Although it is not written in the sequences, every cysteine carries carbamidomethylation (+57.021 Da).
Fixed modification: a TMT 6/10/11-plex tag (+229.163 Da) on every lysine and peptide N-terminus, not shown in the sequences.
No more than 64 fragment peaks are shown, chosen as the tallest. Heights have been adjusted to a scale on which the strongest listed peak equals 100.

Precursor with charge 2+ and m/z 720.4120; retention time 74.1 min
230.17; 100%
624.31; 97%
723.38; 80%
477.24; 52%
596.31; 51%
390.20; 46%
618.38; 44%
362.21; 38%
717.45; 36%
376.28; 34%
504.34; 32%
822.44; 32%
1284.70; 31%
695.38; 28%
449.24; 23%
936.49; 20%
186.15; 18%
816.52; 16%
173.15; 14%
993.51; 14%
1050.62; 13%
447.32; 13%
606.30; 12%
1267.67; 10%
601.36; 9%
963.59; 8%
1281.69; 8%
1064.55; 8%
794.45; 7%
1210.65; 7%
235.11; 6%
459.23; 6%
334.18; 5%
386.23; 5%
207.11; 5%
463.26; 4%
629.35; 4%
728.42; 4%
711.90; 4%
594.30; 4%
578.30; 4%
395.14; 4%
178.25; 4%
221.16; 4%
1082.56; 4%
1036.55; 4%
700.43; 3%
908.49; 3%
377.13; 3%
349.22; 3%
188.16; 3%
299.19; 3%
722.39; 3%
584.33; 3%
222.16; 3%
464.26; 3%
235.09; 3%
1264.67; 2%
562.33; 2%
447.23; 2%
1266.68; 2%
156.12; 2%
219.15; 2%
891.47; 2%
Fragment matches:
207.11	int SF-28
230.17	intact tag
235.11	int SF
334.18	int SFV
362.21	a(1)
376.28	y(1)
390.20	b(1)
447.32	y(2)
449.24	a(2)
459.23	b(2)-18
477.24	b(2)
504.34	y(3)
596.31	a(3)
601.36	y(4)-17
606.30	b(3)-18
618.38	y(4)
624.31	b(3)
695.38	a(4)
700.43	y(5)-17
711.90	prec-17^2+
717.45	y(5)
723.38	b(4)
794.45	a(5)
816.52	y(6)
822.44	b(5)
908.49	a(6)
936.49	b(6)
963.59	y(7)
993.51	b(7)
1036.55	a(8)
1050.62	y(8)
1064.55	b(8)
First choice: CSFVVNGAK [0.99]
Mods: only the fixed ones
Theoretical neutral mass: 1438.8008 Da
Matched intensity: 83%
Backbone bonds with an ion: 8 of 8
Protein match: Succinate--CoA ligase (ADP-forming) (Dhaf_3089, B8G051)
Location: 103-111
Neutral mass: 1438.809 Da
Peptide ends: one end was not made by the enzyme
Stretches of unproven order: none

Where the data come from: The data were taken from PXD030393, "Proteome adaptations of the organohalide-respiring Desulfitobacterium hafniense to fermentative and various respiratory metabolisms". Source organism: Desulfitobacterium hafniense DCB-2. The sample: strain: DCB-2; material: cells; extract: OFF-Gel peptide fraction; fraction: 12. Peptides were generated by digestion with trypsin. Spectra were recorded on Orbitrap Fusion Lumos using HCD fragmentation.